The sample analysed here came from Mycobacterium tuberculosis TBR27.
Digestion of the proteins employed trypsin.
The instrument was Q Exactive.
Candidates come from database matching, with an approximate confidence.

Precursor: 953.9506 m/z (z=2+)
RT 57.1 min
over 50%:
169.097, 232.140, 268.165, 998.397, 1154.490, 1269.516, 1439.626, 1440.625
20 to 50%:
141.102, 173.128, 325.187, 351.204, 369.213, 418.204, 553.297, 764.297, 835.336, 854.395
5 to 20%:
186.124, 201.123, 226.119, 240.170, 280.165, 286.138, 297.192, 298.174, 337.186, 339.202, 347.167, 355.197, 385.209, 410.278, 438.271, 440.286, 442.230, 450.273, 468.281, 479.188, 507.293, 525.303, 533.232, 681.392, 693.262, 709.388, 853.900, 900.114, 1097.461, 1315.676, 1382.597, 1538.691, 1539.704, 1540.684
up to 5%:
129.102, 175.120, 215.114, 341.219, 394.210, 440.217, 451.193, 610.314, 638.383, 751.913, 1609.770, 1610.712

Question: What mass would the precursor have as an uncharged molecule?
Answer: Evaluating 2 × (m/z − 1.00728) gives 1905.887 Da.

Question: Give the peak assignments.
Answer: 175.120 = y1 +R, 232.140 = y2 +G, 347.167 = y3 +D, 418.204 = y4 +A, 533.232 = y5 +D, 693.262 = y6 +C[+57.0215], 764.297 = y7 +A, 835.336 = y8 +A, 998.397 = y9 +Y, 1097.461 = y10 +V, 1154.490 = y11 +G, 1269.516 = y12 +D, 1382.597 = y13 +I, 1439.626 = y14 +G, 1538.691 = y15 +V, 853.900 = y17++ +PA, 201.123 = b2 +SL, 298.174 = b3 +P, 369.213 = b4 +A, 468.281 = b5 +V, 525.303 = b6 +G, 638.383 = b7 +I, 215.114 = y2-NH3, 280.165 = b3-H2O, 351.204 = b4-H2O, 450.273 = b5-H2O, 507.293 = b6-H2O, 173.128 = a2, 341.219 = a4, 440.286 = a5, 141.102 = int. PA-CO, 169.097 = int. PA, 268.165 = int. PAV, 286.138 = int. GID, 325.187 = int. PAVG, 385.209 = int. VGID, 438.271 = int. PAVGI, 553.297 = int. PAVGID, 854.395 = y17++ isotope, 1440.625 = y14 isotope, 1539.704 = y15 isotope, 1540.684 = y15 2nd isotope

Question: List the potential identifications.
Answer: SLPAVGIDGVYAAC[+57.0215]DADGR
Estimated confidence: 99%
Alternatives: n/a

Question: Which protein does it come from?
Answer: tRNA pseudouridine synthase B (truB, P9WHP7), residues 254 to 272.

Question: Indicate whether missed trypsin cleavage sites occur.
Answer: Missed sites: 0.

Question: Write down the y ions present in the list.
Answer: y1, y2, y3, y4, y5, y6, y7, y8, y9, y10, y11, y12, y13, y14, y15 and y17.